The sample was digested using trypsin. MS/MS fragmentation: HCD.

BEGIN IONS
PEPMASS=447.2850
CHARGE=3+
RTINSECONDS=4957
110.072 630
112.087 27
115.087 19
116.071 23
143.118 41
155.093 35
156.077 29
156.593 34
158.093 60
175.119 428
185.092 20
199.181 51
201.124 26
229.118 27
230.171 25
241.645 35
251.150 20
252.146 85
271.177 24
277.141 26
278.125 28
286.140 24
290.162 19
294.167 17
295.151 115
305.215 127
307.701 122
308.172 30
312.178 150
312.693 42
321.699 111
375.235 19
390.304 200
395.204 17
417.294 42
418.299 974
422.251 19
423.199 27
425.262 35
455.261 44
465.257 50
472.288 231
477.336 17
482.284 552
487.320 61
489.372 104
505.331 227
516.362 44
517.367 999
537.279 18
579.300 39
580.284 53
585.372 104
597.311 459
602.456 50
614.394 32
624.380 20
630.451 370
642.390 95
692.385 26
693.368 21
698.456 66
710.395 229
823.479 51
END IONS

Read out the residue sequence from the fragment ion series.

The 3+ precursor ion, m/z 447.2850, has neutral mass 1338.833 Da.

y ladder, starting at 19.018 for water plus a proton, read from the C-terminus:
y1 175.119: +156.101 = R
y2 312.178: +137.059 = H
y3 425.262: +113.084 = L/I
y4 482.284: +57.022 = G
y5 597.311: +115.027 = D
y6 710.395: +113.084 = L/I
y7 823.479: +113.084 = L/I
MH+ - last y ion: 516.36 = a gap consistent with L/I + V, after taking off the terminal +304.21

For the b series, read from the N-terminus and start from a proton (1.007):
b1 418.299: +417.292 = L/I with the terminal +304.21
b2 517.367: +99.068 = V
b3 630.451: +113.084 = L/I

The matching sequence is [TMTpro]-LVLLDGIHR, which has a calculated mass of 1338.831 Da. The ladders do not distinguish L from I.

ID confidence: very high, 99%
Peak identities:
mz,ion
110.072,immonium H
112.087,immonium R-NH3
156.593,y(2)^2
158.093,y(1)-NH3
175.119,y(1)
201.124,int. LD-CO
229.118,int. LD
241.645,y(4)^2
251.150,int. IH
286.140,int. LDG
294.167,y(2)-H2O
295.151,y(2)-NH3
305.215,intact tag
308.172,int. GIH
312.178,y(2)
390.304,a(1)
418.299,b(1)
423.199,int. DGIH
425.262,y(3)
465.257,y(4)-NH3
482.284,y(4)
489.372,a(2)
517.367,b(2)
579.300,y(5)-H2O
580.284,y(5)-NH3
597.311,y(5)
602.456,a(3)
630.451,b(3)
692.385,y(6)-H2O
693.368,y(6)-NH3
710.395,y(6)
823.479,y(7)